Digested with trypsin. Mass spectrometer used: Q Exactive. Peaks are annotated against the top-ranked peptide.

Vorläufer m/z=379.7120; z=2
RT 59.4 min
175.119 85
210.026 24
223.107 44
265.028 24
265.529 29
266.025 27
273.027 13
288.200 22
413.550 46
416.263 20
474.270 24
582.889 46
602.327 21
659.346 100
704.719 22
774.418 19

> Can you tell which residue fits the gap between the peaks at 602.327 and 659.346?
Between the peaks lies a gap of 57.019, matching glycine (G), for which the residue mass is 57.021.

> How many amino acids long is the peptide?
Length: 7 residues.

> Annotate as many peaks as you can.
175.119 y1 | 474.270 y4 | 602.327 y5 | 659.346 y6

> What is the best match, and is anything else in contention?
VGQELGR
How sure: confident

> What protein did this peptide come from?
Uncharacterized protein (Gm10190, Q8BSD7), residues 92 to 98.